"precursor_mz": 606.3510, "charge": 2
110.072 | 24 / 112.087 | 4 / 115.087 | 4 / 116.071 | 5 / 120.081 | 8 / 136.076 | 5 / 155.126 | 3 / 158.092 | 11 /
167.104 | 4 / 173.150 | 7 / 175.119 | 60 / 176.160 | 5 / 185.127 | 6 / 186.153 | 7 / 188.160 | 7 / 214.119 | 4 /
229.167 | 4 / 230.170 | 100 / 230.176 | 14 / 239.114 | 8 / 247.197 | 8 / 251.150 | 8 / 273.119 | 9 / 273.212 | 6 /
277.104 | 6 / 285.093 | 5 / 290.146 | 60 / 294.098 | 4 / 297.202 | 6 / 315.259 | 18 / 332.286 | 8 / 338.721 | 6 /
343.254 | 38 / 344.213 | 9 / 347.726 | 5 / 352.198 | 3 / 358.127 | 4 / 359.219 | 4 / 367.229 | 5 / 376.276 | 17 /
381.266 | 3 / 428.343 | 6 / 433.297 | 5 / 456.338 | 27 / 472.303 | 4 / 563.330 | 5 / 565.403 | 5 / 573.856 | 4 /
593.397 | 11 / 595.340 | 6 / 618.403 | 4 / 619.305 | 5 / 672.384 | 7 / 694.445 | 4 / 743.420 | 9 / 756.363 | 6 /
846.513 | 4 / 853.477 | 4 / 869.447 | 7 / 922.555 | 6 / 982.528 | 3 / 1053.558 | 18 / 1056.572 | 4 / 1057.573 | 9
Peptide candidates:
* [TMT6plex]-LIHTLDDR, probability 99%
Elemental formula: C50[13C]4H91N14[15N]O16 | Precursor error: +0.1 ppm | Intensity explained: 63% | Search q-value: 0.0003 | Protein: Serrate RNA effector molecule homolog (SRRT, Q9BXP5) | Measured neutral mass: 1210.687 Da | Order not fixed by the main ion series: L5-D6
Identified fragments: 110.072 imm(H); 112.087 imm(R-17); 158.092 y1-17; 175.119 y1; 230.170 whole tag; 239.114 internal HT; 251.150 internal IH; 273.119 y2-17; 290.146 y2; 315.259 a1; 338.721 b4-18(2+); 343.254 b1; 347.726 b4(2+); 352.198 internal IHT; 428.343 a2; 456.338 b2; 565.403 a3; 593.397 b3; 619.305 y5; 694.445 b4; 756.363 y6; 869.447 y7; 922.555 b6

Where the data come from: Sample source (organism): Homo sapiens. The sample: run type: fraction series; material: cells; fraction: 3. Proteins were subjected to digestion with trypsin. Setup: Q Exactive HF, HCD.